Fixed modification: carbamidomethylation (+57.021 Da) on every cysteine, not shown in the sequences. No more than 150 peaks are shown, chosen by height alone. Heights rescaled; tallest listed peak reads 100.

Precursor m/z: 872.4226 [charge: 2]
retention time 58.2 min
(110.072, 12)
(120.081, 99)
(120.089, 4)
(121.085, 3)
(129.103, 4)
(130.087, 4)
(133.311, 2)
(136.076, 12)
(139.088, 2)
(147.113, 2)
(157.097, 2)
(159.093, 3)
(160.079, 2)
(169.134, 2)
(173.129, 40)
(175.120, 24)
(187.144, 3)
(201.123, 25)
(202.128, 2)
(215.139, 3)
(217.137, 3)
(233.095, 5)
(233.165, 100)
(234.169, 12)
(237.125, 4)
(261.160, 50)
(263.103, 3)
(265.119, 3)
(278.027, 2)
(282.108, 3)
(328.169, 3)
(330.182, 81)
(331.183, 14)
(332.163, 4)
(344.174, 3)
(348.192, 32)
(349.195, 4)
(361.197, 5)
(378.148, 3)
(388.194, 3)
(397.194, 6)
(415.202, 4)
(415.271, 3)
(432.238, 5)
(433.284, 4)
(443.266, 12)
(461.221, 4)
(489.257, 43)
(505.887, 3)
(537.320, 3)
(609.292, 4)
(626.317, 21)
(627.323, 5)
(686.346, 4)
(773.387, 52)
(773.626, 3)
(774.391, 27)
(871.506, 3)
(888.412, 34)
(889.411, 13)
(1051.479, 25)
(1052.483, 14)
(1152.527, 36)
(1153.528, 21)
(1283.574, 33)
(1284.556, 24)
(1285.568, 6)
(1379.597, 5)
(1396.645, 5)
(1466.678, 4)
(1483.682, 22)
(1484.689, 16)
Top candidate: FISIMTYDFHGAWR, probability 99%
Mods: none; Monoisotopic mass: 1742.8239 Da; Mass error: +3.9 ppm; Bond coverage: 12 of 13; Taxon: Homo sapiens; Measured neutral mass: 1742.831 Da; Order not fixed by the main ion series: F1-I2
Peak annotations:
mz,ion
175.120,y1
361.197,y2
432.238,y3
489.257,y4
626.317,y5
773.387,y6
888.412,y7
1051.479,y8
1152.527,y9
1283.574,y10
1396.645,y11
1483.682,y12
261.160,b2
348.192,b3
344.174,y2-17
609.292,y5-17
330.182,b3-18
443.266,b4-18
233.165,a2
173.129,int. IS-28
201.123,int. IS
233.095,int. MT
237.125,int. TY-28
263.103,int. DF
265.119,int. TY
332.163,int. SIM
110.072,immonium H
120.081,immonium F
136.076,immonium Y
159.093,immonium W
121.085,immonium F isotope
202.128,int. IS isotope
234.169,a2 isotope
331.183,b3-18 isotope
349.195,b3 isotope
627.323,y5 isotope
774.391,y6 isotope
889.411,y7 isotope
1052.483,y8 isotope
1153.528,y9 isotope
1484.689,y12 isotope

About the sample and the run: The sample is from Homo sapiens. Fragmented using HCD.